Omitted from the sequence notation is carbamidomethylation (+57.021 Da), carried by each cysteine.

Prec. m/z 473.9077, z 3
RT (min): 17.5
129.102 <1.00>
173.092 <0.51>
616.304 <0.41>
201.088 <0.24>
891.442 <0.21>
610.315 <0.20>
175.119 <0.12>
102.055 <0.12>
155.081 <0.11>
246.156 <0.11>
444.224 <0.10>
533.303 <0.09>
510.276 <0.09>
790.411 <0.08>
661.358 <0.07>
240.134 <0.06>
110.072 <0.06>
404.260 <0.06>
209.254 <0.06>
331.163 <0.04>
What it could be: {"AEAEKTEQEKTR": 0.99}
Mods: none
Precursor error: +0.8 ppm
Explained intensity: 48%
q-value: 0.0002
Measured neutral mass: 1418.701 Da
Identified fragments:
129.102 <1.00> "unassigned"
173.092 <0.51> "a2"
616.304 <0.41> "unassigned"
201.088 <0.24> "b2"
891.442 <0.21> "y7"
610.315 <0.20> "y10²⁺"
175.119 <0.12> "y1"
102.055 <0.12> "E immonium"
155.081 <0.11> "unassigned"
246.156 <0.11> "unassigned"
444.224 <0.10> "unassigned"
533.303 <0.09> "y4"
510.276 <0.09> "y8²⁺"
790.411 <0.08> "y6"
661.358 <0.07> "y5"
240.134 <0.06> "unassigned"
110.072 <0.06> "unassigned"
404.260 <0.06> "y3"
209.254 <0.06> "unassigned"
331.163 <0.04> "unassigned"

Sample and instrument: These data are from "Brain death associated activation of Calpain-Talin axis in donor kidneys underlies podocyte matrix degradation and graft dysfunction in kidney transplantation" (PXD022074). The specimen is from Homo sapiens. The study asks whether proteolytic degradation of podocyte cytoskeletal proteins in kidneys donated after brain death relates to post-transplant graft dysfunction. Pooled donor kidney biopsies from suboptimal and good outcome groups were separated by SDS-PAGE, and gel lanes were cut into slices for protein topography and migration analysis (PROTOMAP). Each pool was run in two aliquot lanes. Recorded for this sample: run type: fraction series; material: kidney cortex biopsy, pooled; fraction: gel slice 05. The sample was digested using trypsin. What were the spectra measured on? Q Exactive HF.